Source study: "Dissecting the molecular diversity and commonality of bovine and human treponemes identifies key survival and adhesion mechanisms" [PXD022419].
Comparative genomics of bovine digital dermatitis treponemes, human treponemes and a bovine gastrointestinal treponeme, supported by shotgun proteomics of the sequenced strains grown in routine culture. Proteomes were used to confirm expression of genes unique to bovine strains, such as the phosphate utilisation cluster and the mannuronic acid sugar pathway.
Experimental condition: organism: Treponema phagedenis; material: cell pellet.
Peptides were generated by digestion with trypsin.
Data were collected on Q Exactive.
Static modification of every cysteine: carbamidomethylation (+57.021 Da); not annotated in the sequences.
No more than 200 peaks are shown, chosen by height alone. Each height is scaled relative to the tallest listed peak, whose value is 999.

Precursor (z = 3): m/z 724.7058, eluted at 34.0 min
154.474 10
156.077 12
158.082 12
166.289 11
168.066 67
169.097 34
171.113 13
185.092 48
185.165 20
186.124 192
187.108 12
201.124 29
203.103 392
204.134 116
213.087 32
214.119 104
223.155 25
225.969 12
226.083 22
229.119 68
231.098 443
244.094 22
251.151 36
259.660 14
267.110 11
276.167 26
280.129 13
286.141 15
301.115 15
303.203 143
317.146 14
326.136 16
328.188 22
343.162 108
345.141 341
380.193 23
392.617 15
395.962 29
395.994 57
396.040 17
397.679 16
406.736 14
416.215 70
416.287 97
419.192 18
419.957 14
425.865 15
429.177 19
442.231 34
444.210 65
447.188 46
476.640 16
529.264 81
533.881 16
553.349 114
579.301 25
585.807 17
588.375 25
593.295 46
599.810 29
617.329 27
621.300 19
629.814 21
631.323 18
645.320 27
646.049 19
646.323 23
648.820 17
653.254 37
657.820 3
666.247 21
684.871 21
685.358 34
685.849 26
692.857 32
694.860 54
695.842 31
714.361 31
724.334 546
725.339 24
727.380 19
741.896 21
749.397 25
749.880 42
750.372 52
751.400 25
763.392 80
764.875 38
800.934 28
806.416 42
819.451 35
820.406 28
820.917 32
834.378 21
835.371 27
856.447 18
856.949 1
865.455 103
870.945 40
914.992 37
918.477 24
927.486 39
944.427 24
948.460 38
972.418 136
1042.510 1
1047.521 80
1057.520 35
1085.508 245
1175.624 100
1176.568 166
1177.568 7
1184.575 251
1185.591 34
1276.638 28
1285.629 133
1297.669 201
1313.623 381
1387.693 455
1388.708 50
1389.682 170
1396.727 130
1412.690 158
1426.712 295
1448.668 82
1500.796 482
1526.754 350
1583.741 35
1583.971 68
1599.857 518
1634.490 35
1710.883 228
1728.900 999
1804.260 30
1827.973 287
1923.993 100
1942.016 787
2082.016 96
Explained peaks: y2-H2O = 186.124 | y2-NH3 = 187.108 | int. VE-CO = 201.124 | a2 = 203.103 | y2 = 204.134 | b2-H2O = 213.087 | int. NV = 214.119 | int. HL-CO = 223.155 | int. EN-H2O = 226.083 | int. VE = 229.119 | b2 = 231.098 | int. EN = 244.094 | int. HL = 251.151 | int. EH = 267.110 | y3 = 303.203 | a3 = 317.146 | int. VEV = 328.188 | int. ENV = 343.162 | b3 = 345.141 | int. EHL = 380.193 | a4 = 416.215 | y4 = 416.287 | int. NVEV = 442.231 | b4 = 444.210 | y5 = 553.349 | y12-H2O(2+) = 685.358 | y12-NH3(2+) = 685.849 | y13-H2O(2+) = 741.896 | y7 = 819.451 | y15-NH3(2+) = 856.447 | y15-NH3(2+) M+1 = 856.949 | y10 = 1175.624 | y12 = 1387.693 | y12 M+1 = 1388.708 | y13 = 1500.796 | y14 = 1599.857 | y15-H2O = 1710.883 | y15 = 1728.900 | y16 = 1827.973 | y17-H2O = 1923.993 | y17 = 1942.016
Candidates: {"TENVEVLPDRAEHEHLVGK": 0.99}
Formula: C93H150N28O32
Precursor error: -0.7 ppm
Share of listed intensity explained: 54%
Observed mass: 2171.096 Da
Order not fixed by the main ion series: T1-E2, P8-D9, R10-E12, H13-E14, G18-K19